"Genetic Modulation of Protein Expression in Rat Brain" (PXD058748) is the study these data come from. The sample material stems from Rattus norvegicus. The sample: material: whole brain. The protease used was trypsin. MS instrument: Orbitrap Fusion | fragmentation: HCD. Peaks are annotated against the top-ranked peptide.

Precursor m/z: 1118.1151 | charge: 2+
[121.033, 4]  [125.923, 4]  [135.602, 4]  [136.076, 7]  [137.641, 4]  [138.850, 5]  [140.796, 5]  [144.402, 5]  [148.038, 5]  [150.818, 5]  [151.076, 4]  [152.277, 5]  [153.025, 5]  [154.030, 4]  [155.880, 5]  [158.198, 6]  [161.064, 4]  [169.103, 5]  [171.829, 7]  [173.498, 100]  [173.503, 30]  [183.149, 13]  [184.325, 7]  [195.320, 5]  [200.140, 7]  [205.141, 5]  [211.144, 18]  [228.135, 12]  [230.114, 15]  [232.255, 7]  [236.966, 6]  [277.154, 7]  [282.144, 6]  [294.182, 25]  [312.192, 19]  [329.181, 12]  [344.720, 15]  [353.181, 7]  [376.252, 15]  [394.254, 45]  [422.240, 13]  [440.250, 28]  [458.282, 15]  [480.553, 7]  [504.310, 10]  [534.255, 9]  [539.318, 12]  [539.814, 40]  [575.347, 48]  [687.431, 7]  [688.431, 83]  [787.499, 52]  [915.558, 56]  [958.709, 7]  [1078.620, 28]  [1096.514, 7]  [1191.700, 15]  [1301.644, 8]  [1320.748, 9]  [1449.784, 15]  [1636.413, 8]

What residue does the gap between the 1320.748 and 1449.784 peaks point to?
The two peaks differ by 129.036; this matches glutamate (E), residue mass 129.043.

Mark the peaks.
immonium Y (136.08) | y3-H2O (230.11) | PLT-H2O internal (294.18) | PLT internal (312.19) | y4-H2O (329.18) | b1 (376.25) | PLTQ internal (440.25) | b2 (504.31) | QYLE internal (534.26) | PLTQV internal (539.32) | b3 (575.35) | b4 (688.43) | b5 (787.50) | b6 (915.56) | b7 (1078.62) | b8 (1191.70) | b9 (1320.75) | b10 (1449.78)

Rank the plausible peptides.
(+304.21)-AQALVQYLEEPLTQVAAS
Est. probability: 0.99

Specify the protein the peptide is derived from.
Late endosomal/lysosomal adaptor, MAPK and MTOR activator 2 (Lamtor2, A0A1B0GWT7), residues 236 to 253.